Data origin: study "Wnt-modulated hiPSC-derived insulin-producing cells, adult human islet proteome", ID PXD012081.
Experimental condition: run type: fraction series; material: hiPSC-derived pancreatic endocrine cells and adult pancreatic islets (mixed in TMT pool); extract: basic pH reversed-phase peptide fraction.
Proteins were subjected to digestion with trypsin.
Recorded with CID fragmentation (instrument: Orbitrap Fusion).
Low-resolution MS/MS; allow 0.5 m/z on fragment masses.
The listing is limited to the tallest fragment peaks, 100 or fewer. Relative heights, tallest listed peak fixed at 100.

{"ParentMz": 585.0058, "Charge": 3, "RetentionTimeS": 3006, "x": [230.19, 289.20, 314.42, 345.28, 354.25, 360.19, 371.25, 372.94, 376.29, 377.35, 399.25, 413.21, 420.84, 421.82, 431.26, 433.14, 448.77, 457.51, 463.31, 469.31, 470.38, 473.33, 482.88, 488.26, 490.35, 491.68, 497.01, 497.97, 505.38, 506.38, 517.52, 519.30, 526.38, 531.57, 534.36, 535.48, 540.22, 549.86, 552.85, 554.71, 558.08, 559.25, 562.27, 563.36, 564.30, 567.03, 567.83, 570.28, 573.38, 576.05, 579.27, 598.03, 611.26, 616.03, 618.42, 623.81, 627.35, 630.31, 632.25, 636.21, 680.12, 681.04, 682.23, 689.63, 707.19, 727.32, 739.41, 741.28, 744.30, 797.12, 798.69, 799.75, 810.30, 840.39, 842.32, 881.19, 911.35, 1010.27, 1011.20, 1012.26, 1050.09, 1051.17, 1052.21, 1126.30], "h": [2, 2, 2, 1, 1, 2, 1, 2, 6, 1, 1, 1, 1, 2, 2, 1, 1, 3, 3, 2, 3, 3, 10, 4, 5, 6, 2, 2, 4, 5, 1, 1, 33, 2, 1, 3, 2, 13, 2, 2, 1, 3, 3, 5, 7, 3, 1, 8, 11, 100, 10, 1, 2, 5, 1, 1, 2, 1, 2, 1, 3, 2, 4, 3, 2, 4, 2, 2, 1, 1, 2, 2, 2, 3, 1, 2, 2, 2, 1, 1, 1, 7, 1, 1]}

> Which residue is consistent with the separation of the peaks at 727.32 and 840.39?
A gap of 113.07 fits leucine or isoleucine (L/I), residue mass 113.08.

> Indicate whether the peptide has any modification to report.
Yes, report a TMT 6/10/11-plex tag on the N-terminus and a TMT 6/10/11-plex tag on K12.

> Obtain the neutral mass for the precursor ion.
(m/z − 1.00728) × 3 = 1751.996 Da.

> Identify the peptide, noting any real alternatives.
(tmt)-LSEPAIATNHNK(tmt) (very strong, 99%)

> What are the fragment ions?
376.29 -> y1; 490.35 -> y2; 627.35 -> y3; 457.51 -> y6^2; 559.25 -> b3; 727.32 -> b5; 840.39 -> b6; 689.63 -> b11^2; 473.33 -> y2-NH3; 579.27 -> precursor-H2O^3; 377.35 -> y1 iso1

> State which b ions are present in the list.
b3, b5, b6 and b11.

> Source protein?
Ubiquitin carboxyl-terminal hydrolase 34 (USP34, Q70CQ2), residues 2787 to 2798.

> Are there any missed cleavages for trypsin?
Count: 0.

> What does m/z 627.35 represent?
The identity of the m/z 627.35 peak is y3: the last 3 residues (HNK), charge 1+.